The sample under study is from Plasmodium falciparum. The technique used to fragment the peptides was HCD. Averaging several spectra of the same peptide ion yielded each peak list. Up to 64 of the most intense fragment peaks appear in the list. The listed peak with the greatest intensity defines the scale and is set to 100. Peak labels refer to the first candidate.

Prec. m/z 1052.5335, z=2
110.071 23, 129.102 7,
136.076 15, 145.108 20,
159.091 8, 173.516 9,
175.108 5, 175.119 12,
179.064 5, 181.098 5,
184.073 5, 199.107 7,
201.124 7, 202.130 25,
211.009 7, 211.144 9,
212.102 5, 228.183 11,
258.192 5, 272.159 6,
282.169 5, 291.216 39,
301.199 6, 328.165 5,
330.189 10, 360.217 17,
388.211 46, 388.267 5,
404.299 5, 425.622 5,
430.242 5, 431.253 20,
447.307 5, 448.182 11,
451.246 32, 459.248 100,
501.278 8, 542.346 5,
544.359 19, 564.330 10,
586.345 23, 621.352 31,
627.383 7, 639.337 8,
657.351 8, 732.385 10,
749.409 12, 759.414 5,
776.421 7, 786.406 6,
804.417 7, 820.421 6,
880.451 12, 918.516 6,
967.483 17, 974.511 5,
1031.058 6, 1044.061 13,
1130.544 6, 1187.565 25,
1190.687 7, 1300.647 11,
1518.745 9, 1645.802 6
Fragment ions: y1 +K(+144.10) 291.22; y2 +C(+57.02) 451.25; y3 +L 564.33; y4 +G 621.35; y5 +Q 749.41; y6 +M 880.45; y7 +S 967.48; y8 +Y 1130.54; y9 +G 1187.57; y10 +L 1300.65; b1 +(+144.10)-G 202.13; b2 +W 388.21; b3 +A 459.25; b5 +PT 657.35; b6 +F 804.42; y5-NH3 732.39; b5-H2O 639.34; b6-H2O 786.41; a2 360.22; a3 431.25; a6 776.42; PT-H2O internal 181.10; PT internal 199.11; imm(Y) 136.08; imm(W) 159.09; cleaved tag 145.11
Proposed peptide: (+144.10)-GWAPTFLGYSMQGLC(+57.02)K(+144.10)
Estimated probability: 99%